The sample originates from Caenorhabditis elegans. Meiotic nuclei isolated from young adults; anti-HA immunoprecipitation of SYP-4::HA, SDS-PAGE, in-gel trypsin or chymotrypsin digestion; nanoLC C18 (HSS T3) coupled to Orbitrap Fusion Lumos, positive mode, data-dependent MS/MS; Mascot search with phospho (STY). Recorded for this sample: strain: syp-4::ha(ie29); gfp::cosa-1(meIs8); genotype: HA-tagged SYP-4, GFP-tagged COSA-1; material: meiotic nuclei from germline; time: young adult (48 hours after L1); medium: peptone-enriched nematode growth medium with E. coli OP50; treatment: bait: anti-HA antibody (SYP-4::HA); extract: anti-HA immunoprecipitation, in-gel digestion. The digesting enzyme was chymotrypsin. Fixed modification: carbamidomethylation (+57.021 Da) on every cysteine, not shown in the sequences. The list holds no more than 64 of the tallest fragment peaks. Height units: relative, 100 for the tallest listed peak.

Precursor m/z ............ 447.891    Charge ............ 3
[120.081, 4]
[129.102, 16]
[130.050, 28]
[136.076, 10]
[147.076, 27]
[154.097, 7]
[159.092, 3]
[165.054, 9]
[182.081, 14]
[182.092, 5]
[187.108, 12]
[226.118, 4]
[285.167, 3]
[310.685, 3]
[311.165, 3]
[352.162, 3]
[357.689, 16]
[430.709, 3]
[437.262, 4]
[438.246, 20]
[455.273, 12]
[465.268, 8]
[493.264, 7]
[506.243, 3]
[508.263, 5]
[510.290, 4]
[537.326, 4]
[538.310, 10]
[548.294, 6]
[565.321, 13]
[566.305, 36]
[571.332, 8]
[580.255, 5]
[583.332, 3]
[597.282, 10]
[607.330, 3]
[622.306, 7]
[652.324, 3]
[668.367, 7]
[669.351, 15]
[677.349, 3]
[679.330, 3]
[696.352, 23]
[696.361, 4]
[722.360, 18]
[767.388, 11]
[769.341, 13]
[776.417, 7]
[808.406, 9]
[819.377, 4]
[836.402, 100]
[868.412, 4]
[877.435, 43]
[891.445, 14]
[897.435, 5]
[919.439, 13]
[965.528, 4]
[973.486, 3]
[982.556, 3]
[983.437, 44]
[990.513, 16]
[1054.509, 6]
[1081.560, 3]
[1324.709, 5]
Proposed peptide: DVHRVDNM[Oxidation]VIQ
Confidence in the match: firm, 99%
Modified residues: oxidation on M8
Matched intensity: 39%
From protein: Nucleolar protein 56 (nol-56, Q21276)
Organism: Caenorhabditis elegans
Measured neutral mass: 1340.651 Da
Peptide ends: one end was not made by the enzyme
Residues the ladder does not order: D1-H3, V9-I10
Ion assignments: [(130.050, "y1-NH3"), (147.076, "y1"), (187.108, "a2"), (352.162, "b3"), (508.263, "b4"), (607.330, "b5"), (722.360, "b6"), (808.406, "a7"), (819.377, "b7-NH3"), (836.402, "b7"), (919.439, "b8-CH4SO"), (973.486, "y8-NH3"), (983.437, "b8"), (990.513, "y8")]